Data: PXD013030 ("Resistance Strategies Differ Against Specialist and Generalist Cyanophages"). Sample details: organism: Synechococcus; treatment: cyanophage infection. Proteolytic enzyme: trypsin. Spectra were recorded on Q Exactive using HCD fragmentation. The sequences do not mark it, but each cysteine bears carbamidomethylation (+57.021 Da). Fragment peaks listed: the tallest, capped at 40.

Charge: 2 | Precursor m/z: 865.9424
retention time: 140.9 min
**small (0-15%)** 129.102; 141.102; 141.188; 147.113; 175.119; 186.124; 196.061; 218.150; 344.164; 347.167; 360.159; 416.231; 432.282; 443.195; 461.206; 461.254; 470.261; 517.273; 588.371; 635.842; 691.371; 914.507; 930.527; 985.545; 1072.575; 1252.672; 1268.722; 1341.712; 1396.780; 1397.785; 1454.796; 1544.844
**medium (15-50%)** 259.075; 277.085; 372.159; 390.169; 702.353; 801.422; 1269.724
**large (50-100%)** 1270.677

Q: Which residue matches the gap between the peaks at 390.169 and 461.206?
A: The distance between the peaks is 71.037, which fits the residue mass of alanine (A), 71.037.

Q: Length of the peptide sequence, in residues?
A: Number of residues: 17.

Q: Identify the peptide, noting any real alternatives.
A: EM[Oxidation]LAPTSAIVGQGLGDR - 99%

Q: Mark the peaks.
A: 175.119: y1; 259.075: b2-H2O; 277.085: b2; 347.167: y3; 372.159: b3-H2O; 390.169: b3; 443.195: b4-H2O; 461.206: b4; 470.261: internal PTSAI; 517.273: y5; 635.842: y13++; 702.353: y7; 801.422: y8; 914.507: y9; 985.545: y10; 1072.575: y11; 1252.672: y13-H2O; 1270.677: y13; 1341.712: y14; 1454.796: y15

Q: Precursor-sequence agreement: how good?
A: By calculation the m/z is 865.9407, which means an error of +1.9 ppm.

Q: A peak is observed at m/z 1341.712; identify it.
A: The ion y14 gives the peak at m/z 1341.712; it corresponds to the last 14 residues (APTSAIVGQGLGDR), charge 1+.

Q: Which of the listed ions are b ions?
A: b2, b3 and b4.

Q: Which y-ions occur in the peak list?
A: y1, y3, y5, y7, y8, y9, y10, y11, y13, y14 and y15.